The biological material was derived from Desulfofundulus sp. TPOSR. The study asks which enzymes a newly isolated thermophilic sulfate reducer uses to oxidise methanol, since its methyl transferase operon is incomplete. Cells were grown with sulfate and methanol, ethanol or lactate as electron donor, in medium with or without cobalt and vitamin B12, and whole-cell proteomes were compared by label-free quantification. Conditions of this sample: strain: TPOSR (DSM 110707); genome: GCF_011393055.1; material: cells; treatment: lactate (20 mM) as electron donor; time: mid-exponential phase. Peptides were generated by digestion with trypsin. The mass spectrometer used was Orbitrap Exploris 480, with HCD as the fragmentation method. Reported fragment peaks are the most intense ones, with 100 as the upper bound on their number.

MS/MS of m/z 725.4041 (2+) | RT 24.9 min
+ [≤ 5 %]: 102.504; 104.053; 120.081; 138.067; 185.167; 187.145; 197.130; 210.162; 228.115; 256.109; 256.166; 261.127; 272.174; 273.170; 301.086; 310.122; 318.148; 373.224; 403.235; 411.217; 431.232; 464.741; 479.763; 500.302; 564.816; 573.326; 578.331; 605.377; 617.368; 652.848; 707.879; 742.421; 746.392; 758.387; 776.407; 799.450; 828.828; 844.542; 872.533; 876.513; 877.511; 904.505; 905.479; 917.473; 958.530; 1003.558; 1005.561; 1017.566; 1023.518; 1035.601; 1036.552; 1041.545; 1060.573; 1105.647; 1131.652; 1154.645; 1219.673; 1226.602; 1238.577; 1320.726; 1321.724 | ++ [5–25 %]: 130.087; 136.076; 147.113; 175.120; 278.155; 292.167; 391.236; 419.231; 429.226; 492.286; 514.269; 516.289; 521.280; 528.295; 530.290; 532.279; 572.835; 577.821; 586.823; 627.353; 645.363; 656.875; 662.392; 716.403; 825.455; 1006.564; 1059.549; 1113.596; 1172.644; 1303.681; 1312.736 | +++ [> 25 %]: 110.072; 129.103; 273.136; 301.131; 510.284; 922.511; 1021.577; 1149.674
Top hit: HYKVPYGLTIMK (99%)
Modifications: none
Formula: C69H108N16O16S
Theoretical neutral mass: 1448.7850 Da
Precursor mass error: +6.0 ppm
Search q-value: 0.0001
Observed mass: 1448.794 Da
Order taken from the database: none
What each peak is: 147.113 y1, 278.155 y2, 391.236 y3, 492.286 y4, 605.377 y5, 662.392 y6, 825.455 y7, 922.511 y8, 1021.577 y9, 1149.674 y10, 1312.736 y11, 656.875 y11²⁺, 301.131 b2, 429.226 b3, 528.295 b4, 479.763 b8²⁺, 530.290 b9²⁺, 1172.644 b10, 586.823 b10²⁺, 1303.681 b11, 129.103 y1-H2O, 130.087 y1-NH3, 261.127 y2-NH3, 645.363 y6-NH3, 904.505 y8-H2O, 905.479 y8-NH3, 1003.558 y9-H2O, 1131.652 y10-H2O, 411.217 b3-H2O, 510.284 b4-H2O, 1041.545 b9-H2O, 521.280 b9-H2O²⁺, 1154.645 b10-H2O, 577.821 b10-H2O²⁺, 273.136 a2, 500.302 a4, 716.403 precursor-H2O²⁺, 197.130 int. VP, 292.167 int. YK, 318.148 int. PYG, 431.232 int. PYGL, 532.279 int. PYGLT, 104.053 immonium M, 110.072 immonium H, 136.076 immonium Y